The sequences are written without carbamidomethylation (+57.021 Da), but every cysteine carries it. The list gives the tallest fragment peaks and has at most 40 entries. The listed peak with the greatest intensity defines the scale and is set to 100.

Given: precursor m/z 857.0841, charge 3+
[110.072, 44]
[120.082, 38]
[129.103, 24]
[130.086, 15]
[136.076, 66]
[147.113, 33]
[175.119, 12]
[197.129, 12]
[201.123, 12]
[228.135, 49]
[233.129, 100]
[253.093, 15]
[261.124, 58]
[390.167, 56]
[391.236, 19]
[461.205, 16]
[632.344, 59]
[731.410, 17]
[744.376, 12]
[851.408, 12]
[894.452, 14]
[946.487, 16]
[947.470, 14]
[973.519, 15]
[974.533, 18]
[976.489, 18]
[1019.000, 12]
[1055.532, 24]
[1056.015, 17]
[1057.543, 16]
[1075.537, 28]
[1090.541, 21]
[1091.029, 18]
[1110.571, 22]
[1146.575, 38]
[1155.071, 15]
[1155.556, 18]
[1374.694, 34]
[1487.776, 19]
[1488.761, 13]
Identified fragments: 147.11 (y1 +K) | 391.24 (y3 +PF) | 632.34 (y6 +PGS) | 731.41 (y7 +V) | 1110.57 (y11) | 1374.69 (y13 +TY) | 894.45 (y17++) | 1090.54 (y21++) | 1155.07 (y22++ +E) | 261.12 (b2 +PY) | 390.17 (b3 +E) | 461.21 (b4 +A) | 129.10 (y1-H2O) | 130.09 (y1-NH3) | 233.13 (a2) | 851.41 (precursor-NH3+++) | 197.13 (int. VP) | 201.12 (int. SL) | 228.14 (int. LN) | 110.07 (immonium H) | 120.08 (immonium F) | 136.08 (immonium Y)
ID: PYEAGTYSLNVTYGGHQVPGSPFK
Conf.: 90%
Elemental formula: C118H169N29O36; Theoretical neutral mass: 2568.2285 Da; Mass error: +0.8 ppm; Explained intensity: 70%; Protein match: Filamin-A (FLNA, P21333); Residues: 1416-1439; Organism: Homo sapiens; Residues whose order the peaks leave open: P1-Y2, G5-Y7, S8-V11, T12-Y13, G14-Q17, P19-S21, P22-F23

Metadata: The sample was taken from Homo sapiens. The sample: material: cells; extract: HLA class I bound peptides (immunoprecipitation); fraction: SCX fraction 3. Peptide fragmentation: HCD.